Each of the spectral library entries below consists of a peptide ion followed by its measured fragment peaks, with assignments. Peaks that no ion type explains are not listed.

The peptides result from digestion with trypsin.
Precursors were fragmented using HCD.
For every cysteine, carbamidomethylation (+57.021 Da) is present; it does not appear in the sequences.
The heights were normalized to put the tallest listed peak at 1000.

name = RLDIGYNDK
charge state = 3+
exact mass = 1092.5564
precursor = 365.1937
84.082 : 121 (imm. K-NH3);
86.097 : 1000 (imm. L/I);
87.056 : 15 (imm. N);
88.040 : 48 (imm. D);
112.087 : 19 (imm. R-NH3);
129.102 : 150 (y1-H2O);
130.087 : 66 (y1-NH3);
136.076 : 184 (imm. Y);
143.118 : 24 (internal IG-CO);
147.113 : 135 (y1);
171.112 : 18 (internal IG);
262.139 : 28 (y2);
270.192 : 23 (b2);
376.183 : 35 (y3);
385.219 : 180 (b3);
498.308 : 17 (b4);
539.245 : 17 (y4);
555.325 : 18 (b5);
596.267 : 40 (y5)
END
How sure: 99%

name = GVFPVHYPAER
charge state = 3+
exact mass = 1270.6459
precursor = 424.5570
110.072 : 423 (imm. H);
112.087 : 55 (imm. R-NH3);
120.081 : 1000 (imm. F);
129.103 : 930 (a2);
136.076 : 139 (imm. Y);
157.097 : 133 (b2);
169.097 : 35 (internal PA);
169.134 : 133 (internal PV-CO);
175.119 : 195 (y1);
197.129 : 45 (internal PV);
217.134 : 112 (internal FP-CO);
236.630 : 46 (y4++);
237.135 : 78 (internal VH);
245.129 : 86 (internal FP);
273.135 : 107 (internal HY-CO);
301.130 : 128 (internal HY);
334.187 : 85 (internal PVH);
375.200 : 48 (y3);
386.691 : 288 (y6++);
436.226 : 52 (y7++);
455.221 : 48 (y4-NH3);
472.252 : 472 (y4);
481.256 : 35 (internal FPVH);
484.752 : 146 (b9++);
558.287 : 64 (y9++);
635.315 : 329 (y5);
772.374 : 261 (y6);
871.442 : 103 (y7)
END
How sure: 99%

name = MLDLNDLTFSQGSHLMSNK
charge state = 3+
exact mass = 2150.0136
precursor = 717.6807
201.124 : 357 (internal LD-CO);
217.137 : 1000 (a2);
228.134 : 87 (internal LN);
229.119 : 237 (internal LD);
230.077 : 164 (internal ND);
245.132 : 196 (b2);
261.156 : 82 (y2);
343.163 : 232 (internal DLN);
348.187 : 196 (y3);
360.159 : 538 (b3);
444.209 : 81 (internal NDLT);
458.188 : 214 (internal DLND);
479.229 : 214 (y4);
592.310 : 103 (y5);
618.301 : 76 (y11++);
668.821 : 120 (y12++);
729.374 : 139 (y6);
839.898 : 71 (y15++);
840.400 : 81 (y15++ isotope);
873.422 : 239 (y8);
953.963 : 70 (y17++);
984.461 : 77 (y9-NH3);
1001.477 : 104 (y9);
1088.514 : 382 (y10);
1235.588 : 275 (y11);
1319.616 : 76 (y12-NH3);
1336.634 : 293 (y12);
1449.714 : 64 (y13)
END
How sure: 99%